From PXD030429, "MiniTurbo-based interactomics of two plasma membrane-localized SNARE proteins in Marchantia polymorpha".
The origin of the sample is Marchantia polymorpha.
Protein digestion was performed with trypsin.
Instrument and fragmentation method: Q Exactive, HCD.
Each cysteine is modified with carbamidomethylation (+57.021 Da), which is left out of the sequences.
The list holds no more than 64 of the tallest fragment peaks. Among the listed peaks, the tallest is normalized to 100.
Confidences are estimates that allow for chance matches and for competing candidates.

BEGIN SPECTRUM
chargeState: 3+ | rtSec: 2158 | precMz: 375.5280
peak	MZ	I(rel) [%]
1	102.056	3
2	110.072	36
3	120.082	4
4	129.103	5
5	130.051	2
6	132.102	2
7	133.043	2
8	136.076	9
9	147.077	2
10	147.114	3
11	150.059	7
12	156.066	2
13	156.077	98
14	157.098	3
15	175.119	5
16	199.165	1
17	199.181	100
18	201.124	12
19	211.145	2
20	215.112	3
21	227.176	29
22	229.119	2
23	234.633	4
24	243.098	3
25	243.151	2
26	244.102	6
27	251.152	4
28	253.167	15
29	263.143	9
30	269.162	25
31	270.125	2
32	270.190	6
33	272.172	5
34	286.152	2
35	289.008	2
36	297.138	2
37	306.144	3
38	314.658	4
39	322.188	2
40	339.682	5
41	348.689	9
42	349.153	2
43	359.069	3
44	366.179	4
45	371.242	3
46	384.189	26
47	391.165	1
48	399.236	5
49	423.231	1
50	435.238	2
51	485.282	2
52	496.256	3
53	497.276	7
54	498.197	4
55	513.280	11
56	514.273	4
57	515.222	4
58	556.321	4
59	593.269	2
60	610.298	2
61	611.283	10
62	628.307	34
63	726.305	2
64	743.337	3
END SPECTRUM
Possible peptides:
* LRENDLDIH (0.99)
Chemical formula: C47H77N15O17
Precursor mass error: -0.0 ppm
Explained intensity: 55%
Bonds covered: 7 of 8
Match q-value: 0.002
Taxon: Marchantia polymorpha
Measured neutral mass: 1123.562 Da
Specificity: one end was not made by the enzyme
Residues whose order the peaks leave open: L1-R2
What each peak is: 102.056 -> Imm-E, 110.072 -> Imm-H, 156.077 -> y1, 201.124 -> internal-DL-CO, 229.119 -> internal-DL, 251.152 -> y2-H2O, 253.167 -> b2-NH3, 269.162 -> y2, 270.190 -> b2, 286.152 -> internal-RE, 306.144 -> b5-NH3++, 314.658 -> b5++, 366.179 -> y3-H2O, 371.242 -> a3, 384.189 -> y3, 399.236 -> b3, 485.282 -> a4, 496.256 -> b4-NH3, 497.276 -> y4, 513.280 -> b4, 515.222 -> internal-REND, 610.298 -> b5-H2O, 611.283 -> b5-NH3, 628.307 -> b5